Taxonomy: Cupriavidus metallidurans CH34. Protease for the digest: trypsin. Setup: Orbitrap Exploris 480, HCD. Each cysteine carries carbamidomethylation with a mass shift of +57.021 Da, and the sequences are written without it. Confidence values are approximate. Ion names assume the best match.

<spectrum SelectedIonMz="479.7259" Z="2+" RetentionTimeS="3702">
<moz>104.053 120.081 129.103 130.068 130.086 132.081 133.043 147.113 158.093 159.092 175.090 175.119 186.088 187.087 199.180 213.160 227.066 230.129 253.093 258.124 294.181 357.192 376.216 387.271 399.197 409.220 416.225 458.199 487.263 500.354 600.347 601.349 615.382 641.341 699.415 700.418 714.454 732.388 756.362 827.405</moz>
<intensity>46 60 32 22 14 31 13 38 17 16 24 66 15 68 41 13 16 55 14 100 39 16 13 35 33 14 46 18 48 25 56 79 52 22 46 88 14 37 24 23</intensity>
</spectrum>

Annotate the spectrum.
imm. M 104.053, imm. F 120.081, y(1)-NH3 158.093, a(2) 175.090, y(1) 175.119, y(5) 641.341, y(6) 756.362, y(7) 827.405

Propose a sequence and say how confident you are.
MADTFFAR
Est. probability: 99%
Runners-up: none found
Likely also present: AWVLAPGSR [z=2] - b(2) 258.124, b(3) 357.192, y(4) 416.225, y(5) 487.263, y(6) 600.347, y(7) 699.415